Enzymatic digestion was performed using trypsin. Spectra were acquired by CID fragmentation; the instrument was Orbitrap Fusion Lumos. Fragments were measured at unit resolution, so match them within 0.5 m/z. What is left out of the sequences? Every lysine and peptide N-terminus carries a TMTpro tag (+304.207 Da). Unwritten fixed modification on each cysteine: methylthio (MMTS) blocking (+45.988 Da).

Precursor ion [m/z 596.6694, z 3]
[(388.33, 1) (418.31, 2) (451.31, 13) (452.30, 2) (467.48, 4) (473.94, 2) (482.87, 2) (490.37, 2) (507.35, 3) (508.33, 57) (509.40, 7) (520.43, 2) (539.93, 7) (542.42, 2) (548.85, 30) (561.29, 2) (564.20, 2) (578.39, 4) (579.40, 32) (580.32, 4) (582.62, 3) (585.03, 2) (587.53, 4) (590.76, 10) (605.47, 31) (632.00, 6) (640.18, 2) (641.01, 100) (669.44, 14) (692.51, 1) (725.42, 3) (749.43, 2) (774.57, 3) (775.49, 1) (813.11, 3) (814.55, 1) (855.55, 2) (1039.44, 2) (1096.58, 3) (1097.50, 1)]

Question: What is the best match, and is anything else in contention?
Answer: SWFEGQGLAGK 99%

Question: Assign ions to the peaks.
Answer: 641.01 = b9²⁺; 508.33 = y2; 579.40 = y3; 605.47 = b8²⁺; 548.85 = b7²⁺; 669.44 = b10²⁺; 451.31 = y1; 590.76 = precursor-H2O³⁺; 539.93 = b7-H2O²⁺; 509.40 = y2 M+1; 632.00 = b9-H2O²⁺; 578.39 = b2; 580.32 = y3 M+1; 1096.58 = b7; 725.42 = b3; 452.30 = y1 M+1; 520.43 = b6²⁺; 692.51 = y4; 1097.50 = b7 M+1